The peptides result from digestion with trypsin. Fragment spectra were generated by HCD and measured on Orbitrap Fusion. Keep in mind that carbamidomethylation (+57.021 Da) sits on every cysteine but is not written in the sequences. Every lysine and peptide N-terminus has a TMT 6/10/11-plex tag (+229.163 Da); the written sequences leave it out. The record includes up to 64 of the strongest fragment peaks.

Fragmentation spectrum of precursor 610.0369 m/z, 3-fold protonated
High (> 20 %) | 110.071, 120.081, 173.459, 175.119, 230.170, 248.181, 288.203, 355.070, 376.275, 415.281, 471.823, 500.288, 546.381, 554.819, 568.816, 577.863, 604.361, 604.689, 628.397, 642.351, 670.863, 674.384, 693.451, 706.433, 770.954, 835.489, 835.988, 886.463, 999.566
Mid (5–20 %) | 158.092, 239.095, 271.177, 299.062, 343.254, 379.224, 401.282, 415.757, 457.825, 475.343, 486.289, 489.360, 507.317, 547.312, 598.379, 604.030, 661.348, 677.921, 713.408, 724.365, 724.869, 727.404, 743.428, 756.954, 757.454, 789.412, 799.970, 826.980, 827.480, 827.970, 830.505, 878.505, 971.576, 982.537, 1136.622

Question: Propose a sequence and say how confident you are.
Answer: LKELPDTVGELR
Match probability: 99%
Could also be: none in contention

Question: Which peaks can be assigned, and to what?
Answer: 158.09 = y1-NH3, 175.12 = y1, 230.17 = intact tag, 271.18 = y2-NH3, 288.20 = y2, 343.25 = b1, 415.28 = b3²⁺, 471.82 = b4²⁺, 577.86 = b6²⁺, 604.03 = precursor-H2O³⁺, 604.36 = precursor-NH3³⁺, 674.38 = y6, 677.92 = b8²⁺, 706.43 = b9²⁺, 743.43 = y11²⁺, 770.95 = b10²⁺, 789.41 = y7, 886.46 = y8

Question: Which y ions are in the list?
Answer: y1, y2, y6, y7, y8 and y11.

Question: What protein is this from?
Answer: E3 ubiquitin-protein ligase LRSAM1 (LRSAM1, Q6UWE0), residues 139 to 150.

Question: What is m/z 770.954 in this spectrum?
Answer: At m/z 770.954 the ion is b10²⁺, which denotes the first 10 residues (LKELPDTVGE), charge 2+.